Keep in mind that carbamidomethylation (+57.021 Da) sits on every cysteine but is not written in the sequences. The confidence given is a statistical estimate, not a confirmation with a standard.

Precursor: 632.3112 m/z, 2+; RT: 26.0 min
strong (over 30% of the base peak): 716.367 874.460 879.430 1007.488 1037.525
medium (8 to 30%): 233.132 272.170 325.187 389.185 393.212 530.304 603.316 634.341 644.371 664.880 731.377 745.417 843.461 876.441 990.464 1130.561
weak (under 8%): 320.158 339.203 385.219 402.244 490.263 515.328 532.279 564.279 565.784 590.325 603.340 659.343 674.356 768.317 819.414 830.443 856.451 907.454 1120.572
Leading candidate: QGTTGTDIDSIR
Confidence: probable
PTMs: none; Chemical formula: C50H86N16O22
Fragment ions: 490.263: y4 | 603.340: y5 | 819.414: y7 | 876.441: y8

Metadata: Sample organism: Arabidopsis thaliana. Sample conditions: extract: IgG bead affinity purification, in-gel tryptic digest. The peptides result from digestion with trypsin. These spectra were measured on maXis.